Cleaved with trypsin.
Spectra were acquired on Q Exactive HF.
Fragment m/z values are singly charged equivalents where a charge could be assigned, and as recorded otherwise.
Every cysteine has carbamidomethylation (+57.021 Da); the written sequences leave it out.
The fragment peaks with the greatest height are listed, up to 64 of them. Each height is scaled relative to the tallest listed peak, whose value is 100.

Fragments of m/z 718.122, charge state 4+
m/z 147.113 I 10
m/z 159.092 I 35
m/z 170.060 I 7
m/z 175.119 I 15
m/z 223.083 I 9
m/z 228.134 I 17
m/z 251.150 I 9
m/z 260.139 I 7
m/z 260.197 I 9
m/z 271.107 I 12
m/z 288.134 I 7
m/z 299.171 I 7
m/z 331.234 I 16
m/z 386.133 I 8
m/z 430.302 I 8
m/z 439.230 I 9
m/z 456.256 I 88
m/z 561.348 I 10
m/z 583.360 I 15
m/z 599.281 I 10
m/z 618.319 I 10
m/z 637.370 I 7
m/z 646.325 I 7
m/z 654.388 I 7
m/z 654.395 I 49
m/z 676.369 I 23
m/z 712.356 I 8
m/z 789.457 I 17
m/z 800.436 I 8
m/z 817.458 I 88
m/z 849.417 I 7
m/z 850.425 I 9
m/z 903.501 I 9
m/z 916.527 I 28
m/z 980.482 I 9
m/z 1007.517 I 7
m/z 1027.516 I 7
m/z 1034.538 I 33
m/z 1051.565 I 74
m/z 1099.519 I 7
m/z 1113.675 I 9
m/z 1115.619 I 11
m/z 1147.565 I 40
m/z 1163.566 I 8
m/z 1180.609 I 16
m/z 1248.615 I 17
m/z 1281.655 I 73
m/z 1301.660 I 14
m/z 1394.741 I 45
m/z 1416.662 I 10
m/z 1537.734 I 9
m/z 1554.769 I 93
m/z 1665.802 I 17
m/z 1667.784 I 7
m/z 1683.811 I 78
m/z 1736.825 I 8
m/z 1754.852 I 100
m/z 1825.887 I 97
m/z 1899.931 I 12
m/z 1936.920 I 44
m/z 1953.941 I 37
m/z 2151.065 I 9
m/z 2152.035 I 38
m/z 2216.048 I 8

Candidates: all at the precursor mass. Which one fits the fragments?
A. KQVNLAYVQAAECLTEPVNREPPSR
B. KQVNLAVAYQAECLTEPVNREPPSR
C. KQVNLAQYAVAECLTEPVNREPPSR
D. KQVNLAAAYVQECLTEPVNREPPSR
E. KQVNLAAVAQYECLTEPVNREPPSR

The peptide is KQVNLAYVQAAECLTEPVNREPPSR (A). b and y ion matches: 16 for A, 13 for B, 13 for C, 11 for D and 11 for E.

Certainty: firm
Explained peaks:
175.119 → y1
228.134 → internal QV
299.171 → internal NLA
439.230 → y4-NH3
456.256 → y4
583.360 → b5
637.370 → b6-NH3
654.395 → b6
789.457 → a7
800.436 → b7-NH3
817.458 → b7
916.527 → b8
1034.538 → y9-NH3
1051.565 → y9
1115.619 → b10
1180.609 → y10
1248.615 → y22-H2O²⁺
1281.655 → y11
1394.741 → y12
1537.734 → y13-NH3
1554.769 → y13
1665.802 → y14-H2O
1683.811 → y14
1736.825 → y15-H2O
1754.852 → y15
1825.887 → y16
1936.920 → y17-NH3
1953.941 → y17